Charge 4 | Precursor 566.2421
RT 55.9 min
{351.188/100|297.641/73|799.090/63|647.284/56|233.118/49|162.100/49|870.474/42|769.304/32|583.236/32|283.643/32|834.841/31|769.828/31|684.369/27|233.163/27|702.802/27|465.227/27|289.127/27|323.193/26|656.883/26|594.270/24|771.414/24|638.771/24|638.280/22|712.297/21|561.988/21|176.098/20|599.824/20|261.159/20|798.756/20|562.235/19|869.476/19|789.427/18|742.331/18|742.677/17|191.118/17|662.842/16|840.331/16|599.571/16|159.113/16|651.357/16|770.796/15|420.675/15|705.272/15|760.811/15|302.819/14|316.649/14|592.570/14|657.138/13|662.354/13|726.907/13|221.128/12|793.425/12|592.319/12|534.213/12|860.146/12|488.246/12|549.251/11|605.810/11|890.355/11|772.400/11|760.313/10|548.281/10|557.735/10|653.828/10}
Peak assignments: none made
Top candidate: no peptide assigned
Observed mass: 2260.939 Da

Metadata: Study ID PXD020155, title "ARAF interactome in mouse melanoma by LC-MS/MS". Species of origin: Mus musculus. Sample conditions: strain: NRAS-mutated mouse melanoma cells; material: cultured melanoma cells; medium: HAM F-12 with 10% fetal bovine serum; extract: anti-ARAF immunoprecipitation, on-bead tryptic digest. The proteins underwent trypsin digestion. Tandem mass spectra were obtained on Q Exactive HF-X by means of HCD fragmentation.